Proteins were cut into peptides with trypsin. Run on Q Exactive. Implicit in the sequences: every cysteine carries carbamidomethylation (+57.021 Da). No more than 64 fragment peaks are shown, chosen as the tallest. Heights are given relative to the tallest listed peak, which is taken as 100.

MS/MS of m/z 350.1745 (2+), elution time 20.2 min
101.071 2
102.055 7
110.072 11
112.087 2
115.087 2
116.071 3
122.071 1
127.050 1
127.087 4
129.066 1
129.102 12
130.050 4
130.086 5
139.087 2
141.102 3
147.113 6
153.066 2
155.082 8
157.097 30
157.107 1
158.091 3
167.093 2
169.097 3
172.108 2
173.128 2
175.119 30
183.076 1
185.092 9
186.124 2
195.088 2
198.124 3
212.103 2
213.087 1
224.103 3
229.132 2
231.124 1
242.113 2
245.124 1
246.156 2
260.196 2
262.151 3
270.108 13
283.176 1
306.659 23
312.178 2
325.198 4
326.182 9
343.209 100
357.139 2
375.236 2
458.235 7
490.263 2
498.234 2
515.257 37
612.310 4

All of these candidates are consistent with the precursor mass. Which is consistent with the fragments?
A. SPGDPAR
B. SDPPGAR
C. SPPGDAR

The peptide is SPGDPAR (A). b and y ions matched: 10 for A, 4 for B and 6 for C.

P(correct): 0.99
Ion assignments:
y3 343.209
y5 515.257
a2 157.097
y1 175.119
y6^2+ 306.659
internal PGD 270.108
b2 185.092
y3-17 326.182
internal PG 155.082
y4 458.235
internal PG-28 127.087
y6 612.310
y3-18 325.198
y1-17 158.091
b3-18 224.103
internal PA-28 141.102
internal PA 169.097
immonium R-17 112.087
y2 246.156
b3 242.113
y2-17 229.132
b4 357.139
y5-17 498.234
internal DP 213.087
y1-18 157.107